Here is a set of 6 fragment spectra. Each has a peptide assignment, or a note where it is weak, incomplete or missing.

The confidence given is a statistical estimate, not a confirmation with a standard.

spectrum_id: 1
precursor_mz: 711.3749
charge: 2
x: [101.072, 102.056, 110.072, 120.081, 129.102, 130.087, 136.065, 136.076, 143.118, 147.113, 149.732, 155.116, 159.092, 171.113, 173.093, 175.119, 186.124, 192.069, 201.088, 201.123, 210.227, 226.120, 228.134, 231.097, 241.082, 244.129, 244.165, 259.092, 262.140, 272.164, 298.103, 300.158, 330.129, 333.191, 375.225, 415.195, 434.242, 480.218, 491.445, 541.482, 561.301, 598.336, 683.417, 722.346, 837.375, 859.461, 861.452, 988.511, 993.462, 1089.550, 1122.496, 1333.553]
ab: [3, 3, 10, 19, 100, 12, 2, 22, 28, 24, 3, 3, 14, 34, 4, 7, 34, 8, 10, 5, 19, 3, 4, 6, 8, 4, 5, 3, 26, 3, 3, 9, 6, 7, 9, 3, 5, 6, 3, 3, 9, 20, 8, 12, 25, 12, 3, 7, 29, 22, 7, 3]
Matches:
1. FGKTEGGAIWLDK 0.99
Precursor error: +0.1 ppm; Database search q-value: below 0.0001; Measured neutral mass: 1420.735 Da; Order taken from the database: F1-K3, G6-I9
Labelled peaks: y1+ +K = 147.113 | y2+ +D = 262.140 | y3+ +L = 375.225 | y4+ +W = 561.301 | y8+ = 859.461 | y9+ +E = 988.511 | y10+ +T = 1089.550 | b3+ +FGK = 333.191 | b4+ +T = 434.242 | b9+ = 861.452 | y1-H2O+ = 129.102 | y1-NH3+ = 130.087 | y2-H2O+ = 244.129 | int. WLD = 415.195 | immonium E = 102.056 | immonium F = 120.081 | immonium W = 159.092

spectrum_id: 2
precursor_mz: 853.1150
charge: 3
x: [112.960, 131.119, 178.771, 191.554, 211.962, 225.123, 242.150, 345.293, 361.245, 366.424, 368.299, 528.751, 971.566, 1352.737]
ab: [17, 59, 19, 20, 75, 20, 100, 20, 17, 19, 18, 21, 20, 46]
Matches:
1. LQTSDPVSTYLPHFPNGQTITLK 0.60
Measured neutral mass: 2556.323 Da
Labelled peaks: y3+ +TLK = 361.245 | y9+ = 971.566 | y12+ +PHF = 1352.737 | b2+ +LQ = 242.150 | b2-NH3+ = 225.123

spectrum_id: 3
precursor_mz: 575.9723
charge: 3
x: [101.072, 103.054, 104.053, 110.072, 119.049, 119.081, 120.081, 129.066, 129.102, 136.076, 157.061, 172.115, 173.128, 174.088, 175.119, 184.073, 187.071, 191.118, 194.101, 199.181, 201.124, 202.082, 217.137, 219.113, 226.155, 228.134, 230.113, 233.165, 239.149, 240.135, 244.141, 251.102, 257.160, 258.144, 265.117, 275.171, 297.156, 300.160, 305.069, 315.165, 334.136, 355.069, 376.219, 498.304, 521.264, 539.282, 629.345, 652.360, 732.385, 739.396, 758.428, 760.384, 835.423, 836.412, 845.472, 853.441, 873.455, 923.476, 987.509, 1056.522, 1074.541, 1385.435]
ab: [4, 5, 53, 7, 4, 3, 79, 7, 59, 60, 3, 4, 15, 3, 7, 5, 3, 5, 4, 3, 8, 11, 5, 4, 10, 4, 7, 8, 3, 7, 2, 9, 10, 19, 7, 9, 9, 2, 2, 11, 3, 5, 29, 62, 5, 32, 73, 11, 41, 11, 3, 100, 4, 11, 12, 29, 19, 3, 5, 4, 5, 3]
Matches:
1. RLLDMMINSIYTQK 0.99
Precursor error: -0.2 ppm; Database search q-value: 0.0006; Measured neutral mass: 1724.895 Da; Order taken from the database: R1-D4, Q13-K14
Labelled peaks: y2+ +QK = 275.171 | y3+ +T = 376.219 | y4+ +Y = 539.282 | y5+ +I = 652.360 | y6+ +S = 739.396 | y7+ +N = 853.441 | b4+ = 498.304 | b5+ +M = 629.345 | b6+ +M = 760.384 | b8+ +IN = 987.509 | b9+ +S = 1074.541 | y1-H2O+ = 129.102 | y2-H2O+ = 257.160 | y2-NH3+ = 258.144 | y7-H2O+ = 835.423 | y7-NH3+ = 836.412 | b9-H2O+ = 1056.522 | a6+ = 732.385 | int. SI-CO = 173.128 | int. NS-CO = 174.088 | int. NS-H2O = 184.073 | int. SI = 201.124 | int. NS = 202.082 | int. IN = 228.134 | int. TQ = 230.113 | int. YT = 265.117 | int. INS-H2O = 297.156 | int. INS = 315.165 | immonium Q = 101.072 | immonium M = 104.053 | immonium Y = 136.076

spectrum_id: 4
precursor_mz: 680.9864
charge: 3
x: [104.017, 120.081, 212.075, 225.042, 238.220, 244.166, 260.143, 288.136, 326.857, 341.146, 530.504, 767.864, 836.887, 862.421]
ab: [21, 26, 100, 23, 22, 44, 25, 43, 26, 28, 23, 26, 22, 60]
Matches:
1. C[+71.0371]IYSSPEAASVGLTEDEAK 0.60
Measured neutral mass: 2039.937 Da
Labelled peaks: y8+ = 862.421 | b2+ +C[+71.0371]I = 288.136 | a2+ = 260.143

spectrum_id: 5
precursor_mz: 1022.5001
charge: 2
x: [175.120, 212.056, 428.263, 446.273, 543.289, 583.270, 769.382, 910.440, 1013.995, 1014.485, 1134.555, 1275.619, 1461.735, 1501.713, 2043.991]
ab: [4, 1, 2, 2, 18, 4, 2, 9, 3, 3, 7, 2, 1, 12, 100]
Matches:
1. LTGRDPEHIDVVEAYC[+71.0371]R 0.90
Measured neutral mass: 2042.986 Da
Labelled peaks: y1+ +R = 175.120 | y4+ +AYC[+71.0371] = 583.270 | y7+ +VVE = 910.440 | y10+ +HID = 1275.619 | y12+ +PE = 1501.713 | b4+ = 428.263 | b5+ +D = 543.289 | b7+ +PE = 769.382 | b10+ +HID = 1134.555 | b13+ +VVE = 1461.735 | prec-NH3++ = 1013.995 | prec+ = 2043.991

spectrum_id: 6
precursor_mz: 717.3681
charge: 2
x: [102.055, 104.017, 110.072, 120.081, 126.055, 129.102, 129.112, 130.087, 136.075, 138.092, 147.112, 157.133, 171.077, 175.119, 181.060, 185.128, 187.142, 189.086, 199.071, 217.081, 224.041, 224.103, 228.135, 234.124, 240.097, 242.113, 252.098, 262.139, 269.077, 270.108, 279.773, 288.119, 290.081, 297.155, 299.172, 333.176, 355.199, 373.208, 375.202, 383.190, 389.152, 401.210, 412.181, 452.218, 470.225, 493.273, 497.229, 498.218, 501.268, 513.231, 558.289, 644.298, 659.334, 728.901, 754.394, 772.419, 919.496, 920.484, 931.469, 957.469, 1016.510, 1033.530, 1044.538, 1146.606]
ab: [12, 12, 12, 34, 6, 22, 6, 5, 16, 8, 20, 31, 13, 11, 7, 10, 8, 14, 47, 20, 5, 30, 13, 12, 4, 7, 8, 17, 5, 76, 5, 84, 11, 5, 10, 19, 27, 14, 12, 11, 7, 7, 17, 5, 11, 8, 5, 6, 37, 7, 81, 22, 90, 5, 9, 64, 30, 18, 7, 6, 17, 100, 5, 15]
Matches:
1. ESAINFLTGPAADK 0.99
Precursor error: +1.3 ppm; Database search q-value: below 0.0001; Measured neutral mass: 1432.722 Da; Order taken from the database: E1-S2, P10-A11
Labelled peaks: y1+ +K = 147.112 | y2+ +D = 262.139 | y3+ +A = 333.176 | y5+ +PA = 501.268 | y6+ +G = 558.289 | y7+ +T = 659.334 | y8+ +L = 772.419 | y9+ +F = 919.496 | y10+ +N = 1033.530 | y11+ +I = 1146.606 | b2+ +ES = 217.081 | b3+ +A = 288.119 | y1-H2O+ = 129.102 | y1-NH3+ = 130.087 | y10-NH3+ = 1016.510 | b2-H2O+ = 199.071 | b3-H2O+ = 270.108 | b4-H2O+ = 383.190 | b5-H2O+ = 497.229 | b5-NH3+ = 498.218 | b6-H2O+ = 644.298 | a1+ = 102.055 | a2+ = 189.086 | int. AI-CO = 157.133 | int. AI = 185.128 | int. IN = 228.135 | int. GPAA = 297.155 | int. AIN = 299.172 | int. INF = 375.202 | immonium F = 120.081

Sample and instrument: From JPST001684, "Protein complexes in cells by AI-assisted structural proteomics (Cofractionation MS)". The material is from Bacillus subtilis subsp. subtilis str. 168. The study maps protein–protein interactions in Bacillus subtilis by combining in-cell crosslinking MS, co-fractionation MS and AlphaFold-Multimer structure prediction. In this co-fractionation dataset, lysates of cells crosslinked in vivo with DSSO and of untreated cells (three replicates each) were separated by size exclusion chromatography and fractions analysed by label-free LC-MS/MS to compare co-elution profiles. The proteins had been digested by trypsin. Instrument for these spectra: Q Exactive.